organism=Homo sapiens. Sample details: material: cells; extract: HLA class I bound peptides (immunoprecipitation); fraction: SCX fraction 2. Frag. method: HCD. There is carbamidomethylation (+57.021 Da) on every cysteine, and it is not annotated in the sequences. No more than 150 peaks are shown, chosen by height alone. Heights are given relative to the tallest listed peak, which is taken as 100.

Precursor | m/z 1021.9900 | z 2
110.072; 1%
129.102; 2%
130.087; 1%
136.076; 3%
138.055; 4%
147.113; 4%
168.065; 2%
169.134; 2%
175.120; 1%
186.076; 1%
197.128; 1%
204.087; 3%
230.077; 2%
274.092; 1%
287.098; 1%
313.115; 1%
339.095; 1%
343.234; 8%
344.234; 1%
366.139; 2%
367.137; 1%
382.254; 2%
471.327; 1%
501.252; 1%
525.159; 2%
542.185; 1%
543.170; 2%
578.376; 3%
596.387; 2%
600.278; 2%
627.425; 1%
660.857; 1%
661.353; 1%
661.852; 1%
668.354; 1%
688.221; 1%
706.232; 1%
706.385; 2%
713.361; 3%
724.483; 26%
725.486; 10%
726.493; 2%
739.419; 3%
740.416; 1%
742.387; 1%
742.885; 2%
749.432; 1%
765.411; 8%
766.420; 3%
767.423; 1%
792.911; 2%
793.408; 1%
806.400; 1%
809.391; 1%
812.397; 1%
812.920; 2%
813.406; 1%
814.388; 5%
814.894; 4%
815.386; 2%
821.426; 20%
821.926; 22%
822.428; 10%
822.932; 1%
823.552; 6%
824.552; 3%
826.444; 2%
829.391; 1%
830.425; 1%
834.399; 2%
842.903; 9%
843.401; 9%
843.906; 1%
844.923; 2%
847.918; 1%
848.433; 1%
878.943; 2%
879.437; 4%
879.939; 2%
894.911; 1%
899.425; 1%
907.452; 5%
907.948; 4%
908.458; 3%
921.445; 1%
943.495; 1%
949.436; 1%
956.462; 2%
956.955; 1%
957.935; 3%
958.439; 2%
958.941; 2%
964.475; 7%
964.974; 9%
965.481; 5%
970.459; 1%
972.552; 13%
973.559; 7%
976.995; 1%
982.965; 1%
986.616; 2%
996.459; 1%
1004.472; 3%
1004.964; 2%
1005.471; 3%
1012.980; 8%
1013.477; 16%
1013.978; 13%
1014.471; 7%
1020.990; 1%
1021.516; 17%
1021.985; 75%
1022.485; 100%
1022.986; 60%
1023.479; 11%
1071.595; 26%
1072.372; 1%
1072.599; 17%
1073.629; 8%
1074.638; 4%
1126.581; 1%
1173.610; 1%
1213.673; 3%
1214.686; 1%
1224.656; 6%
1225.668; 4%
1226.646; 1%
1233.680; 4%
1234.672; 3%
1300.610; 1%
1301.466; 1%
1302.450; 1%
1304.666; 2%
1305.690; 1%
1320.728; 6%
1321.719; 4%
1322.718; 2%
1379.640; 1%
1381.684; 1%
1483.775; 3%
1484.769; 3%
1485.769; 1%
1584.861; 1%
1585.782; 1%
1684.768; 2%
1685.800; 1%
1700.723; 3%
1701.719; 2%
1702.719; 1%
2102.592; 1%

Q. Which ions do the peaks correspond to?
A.
y1 +K: 147.11
y3 +PV: 343.23
y4 +K: 471.33
y5 +R: 627.43
y6 +P: 724.48
y7 +V: 823.55
y8 +Y: 986.62
y9 +S: 1073.63
y10 +C: 1233.68
y11 +S: 1320.73
y11++: 660.86
y12 +Y: 1483.78
y12++: 742.39
y13++ +T: 792.91
y14++ +G: 821.43
y15++ +N[Deamidated]: 878.94
y16++ +G: 907.45
y17++ +N: 964.48
b2 +DN: 230.08
b3 +G: 287.10
b15: 1700.72
y1-H2O: 129.10
y1-NH3: 130.09
y14-NH3++: 812.92
b6-H2O: 542.19
b6-NH3: 543.17
b7-NH3: 706.23
b12-H2O: 1301.47
b12-NH3: 1302.45
precursor-H2O++: 1012.98
precursor-NH3++: 1013.48
precursor++: 1021.99
internal VP-CO: 169.13
internal VP: 197.13
internal PRK: 382.25
internal PRKPV: 578.38
Y immonium: 136.08
y3 isotope: 344.23
y11++ isotope: 661.35
y11++ 2nd isotope: 661.85
y6 isotope: 725.49
y6 2nd isotope: 726.49
y13++ isotope: 793.41
y14++ isotope: 821.93
y14++ 2nd isotope: 822.43
y14++ 3rd isotope: 822.93
y7 isotope: 824.55
y15++ isotope: 879.44
y15++ 2nd isotope: 879.94
y16++ isotope: 907.95
y16++ 2nd isotope: 908.46
y17++ isotope: 964.97
y17++ 2nd isotope: 965.48
precursor-NH3++ isotope: 1013.98
precursor-NH3++ 2nd isotope: 1014.47
precursor++ isotope: 1022.49
precursor++ 2nd isotope: 1022.99
precursor++ 3rd isotope: 1023.48
y9 isotope: 1074.64
y12 isotope: 1484.77
y12 2nd isotope: 1485.77
b15 isotope: 1701.72
b15 2nd isotope: 1702.72

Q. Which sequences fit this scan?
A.
1. DNGN[Deamidated]GTYSCSYVPRKPVK, 0.90

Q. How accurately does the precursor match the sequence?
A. The computed m/z is 1021.9836; the error is therefore +6.2 ppm.

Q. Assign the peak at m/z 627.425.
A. m/z 627.425 is identified as y5, representing the last 5 residues (RKPVK), charge 1+.

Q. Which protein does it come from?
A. Filamin-A (FLNA, P21333), residues 725 to 742.